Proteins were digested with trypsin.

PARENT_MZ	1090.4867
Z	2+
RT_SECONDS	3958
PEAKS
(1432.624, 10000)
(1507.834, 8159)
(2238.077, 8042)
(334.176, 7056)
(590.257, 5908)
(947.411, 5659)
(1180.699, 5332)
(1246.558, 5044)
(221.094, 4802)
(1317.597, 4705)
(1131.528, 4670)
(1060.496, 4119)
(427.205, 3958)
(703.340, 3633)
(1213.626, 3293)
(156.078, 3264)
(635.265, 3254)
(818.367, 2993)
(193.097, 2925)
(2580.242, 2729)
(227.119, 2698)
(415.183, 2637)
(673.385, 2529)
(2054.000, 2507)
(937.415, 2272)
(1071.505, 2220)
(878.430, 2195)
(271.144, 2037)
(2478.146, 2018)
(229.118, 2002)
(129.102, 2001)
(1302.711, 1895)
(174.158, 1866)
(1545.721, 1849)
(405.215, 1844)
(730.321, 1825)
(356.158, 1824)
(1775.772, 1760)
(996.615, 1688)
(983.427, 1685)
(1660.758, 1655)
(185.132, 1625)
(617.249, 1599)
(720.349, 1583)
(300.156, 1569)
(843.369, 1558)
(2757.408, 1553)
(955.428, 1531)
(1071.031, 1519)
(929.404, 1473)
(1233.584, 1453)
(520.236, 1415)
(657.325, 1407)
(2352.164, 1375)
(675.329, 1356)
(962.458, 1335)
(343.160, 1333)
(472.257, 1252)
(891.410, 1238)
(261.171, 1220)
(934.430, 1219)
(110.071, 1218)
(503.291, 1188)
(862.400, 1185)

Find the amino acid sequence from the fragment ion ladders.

The precursor is at m/z 1090.4867, its charge is 2+, and its neutral mass is 2178.959 Da.

The y series is read from the C-terminus and starts from water plus a proton (19.018):
y1 156.078: +137.060 = H
y3 356.158: +200.080 = a gap consistent with A + E, or C + P
y5 590.257: +234.099 = a gap consistent with A + Y, or F + S, or H + P
y6 703.340: +113.083 = L/I
y7 818.367: +115.027 = D
y8 947.411: +129.044 = E
y9 1060.496: +113.085 = L/I
y10 1131.528: +71.032 = A
y11 1246.558: +115.030 = D
y12 1317.597: +71.039 = A
y13 1432.624: +115.027 = D
y14 1545.721: +113.097 = L/I
y15 1660.758: +115.037 = D
y16 1775.772: +115.014 = D
Difference between MH+ and the last y ion: 404.19 = a gap, left open

Start at 1.007 (a proton) and follow the b series from the N-terminus:
b2 221.094: +220.087 = a gap consistent with G + Y
b3 334.176: +113.082 = L/I
b4 405.215: +71.039 = A
b5 520.236: +115.021 = D
b6 635.265: +115.029 = D
b? 934.430: +299.165 = a gap consistent with L/I + W
b? 1233.584: +299.154 = a gap consistent with L/I + W

From these steps alone: <gap 220.087>LADDLDADALEDL<gap 234.099><gap 200.080>H. Leu and Ile weigh the same, so both are written L.

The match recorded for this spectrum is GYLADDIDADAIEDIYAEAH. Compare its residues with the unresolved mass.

- GY: calculated 220.085, observed 220.087
- YA: calculated 234.100, observed 234.099
- EA: calculated 200.080, observed 200.080
Total: 2178.959 Da calculated, 2178.959 Da from the precursor.

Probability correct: 99%
Assigned peaks: 110.071 [imm H], 156.078 [y1+], 193.097 [a2+], 221.094 [b2+], 229.118 [int(DI)], 300.156 [int(LAD)], 334.176 [b3+], 356.158 [y3+], 405.215 [b4+], 415.183 [int(LADD)], 520.236 [b5+], 590.257 [y5+], 617.249 [b6-H2O+], 635.265 [b6+], 703.340 [y6+], 818.367 [y7+], 929.404 [y8-H2O+], 934.430 [b9+], 947.411 [y8+], 1060.496 [y9+], 1131.528 [y10+], 1233.584 [b12+], 1246.558 [y11+], 1317.597 [y12+], 1432.624 [y13+], 1545.721 [y14+], 1660.758 [y15+], 1775.772 [y16+]